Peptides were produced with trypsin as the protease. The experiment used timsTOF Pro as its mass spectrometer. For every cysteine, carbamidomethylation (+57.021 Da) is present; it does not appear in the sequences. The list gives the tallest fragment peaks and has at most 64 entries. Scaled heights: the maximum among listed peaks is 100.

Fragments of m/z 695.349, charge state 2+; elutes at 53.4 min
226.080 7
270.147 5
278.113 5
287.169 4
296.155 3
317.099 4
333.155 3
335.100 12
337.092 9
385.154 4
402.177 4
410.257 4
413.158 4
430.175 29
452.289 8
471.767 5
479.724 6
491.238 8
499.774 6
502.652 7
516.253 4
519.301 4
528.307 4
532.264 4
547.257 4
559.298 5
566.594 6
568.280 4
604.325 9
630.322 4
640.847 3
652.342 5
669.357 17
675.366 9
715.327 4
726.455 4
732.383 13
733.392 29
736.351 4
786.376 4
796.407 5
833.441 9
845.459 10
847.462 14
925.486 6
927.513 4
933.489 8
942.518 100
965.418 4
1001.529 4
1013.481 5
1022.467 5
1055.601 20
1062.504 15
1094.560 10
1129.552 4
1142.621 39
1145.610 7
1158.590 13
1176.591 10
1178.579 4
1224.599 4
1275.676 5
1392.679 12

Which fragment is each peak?
491.24	y(4)
604.33	y(5) +L
675.37	y(6) +A
732.38	y(7) +G
845.46	y(8) +I
942.52	y(9) +P
471.77	y(9)++
1055.60	y(10) +L
528.31	y(10)++
1142.62	y(11) +S
335.10	b(3) +SCS
715.33	b(7)
786.38	b(8) +A
925.49	y(9)-NH3
519.30	y(10)-H2O++
430.18	b(4)-H2O

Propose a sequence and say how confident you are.
SCSLPIGALTDQK [firm]

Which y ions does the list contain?
y4, y5, y6, y7, y8, y9, y10 and y11.

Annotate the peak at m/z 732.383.
The peak at m/z 732.383 is y(7): the last 7 residues (GALTDQK), charge 1+.

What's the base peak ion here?
The annotation at m/z 942.518 is y(9), which stands for the last 9 residues (PIGALTDQK), charge 1+.